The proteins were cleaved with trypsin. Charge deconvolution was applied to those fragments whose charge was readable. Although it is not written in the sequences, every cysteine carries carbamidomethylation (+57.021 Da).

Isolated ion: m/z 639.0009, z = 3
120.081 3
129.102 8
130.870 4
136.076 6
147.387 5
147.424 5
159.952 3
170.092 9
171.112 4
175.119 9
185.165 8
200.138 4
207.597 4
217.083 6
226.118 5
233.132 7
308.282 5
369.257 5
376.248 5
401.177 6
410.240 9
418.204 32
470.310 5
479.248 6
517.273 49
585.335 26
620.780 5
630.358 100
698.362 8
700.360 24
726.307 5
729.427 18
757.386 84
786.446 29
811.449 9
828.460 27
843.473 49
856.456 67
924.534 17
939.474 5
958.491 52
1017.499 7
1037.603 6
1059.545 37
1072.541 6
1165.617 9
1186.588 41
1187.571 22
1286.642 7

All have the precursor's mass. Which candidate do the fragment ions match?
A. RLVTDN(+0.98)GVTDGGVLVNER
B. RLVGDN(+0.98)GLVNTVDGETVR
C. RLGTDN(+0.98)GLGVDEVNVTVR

RLVTDN(+0.98)GVTDGGVLVNER (A).

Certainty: 99%
Peaks accounted for:
175.119: y1
418.204: y3
517.273: y4
630.358: y5
729.427: y6
786.446: y7
843.473: y8
958.491: y9
1059.545: y10
369.257: b3
470.310: b4
585.335: b5
700.360: b6
757.386: b7
856.456: b8
479.248: b9++
1072.541: b10
1186.588: b12
401.177: y3-NH3
828.460: a8
217.083: internal TD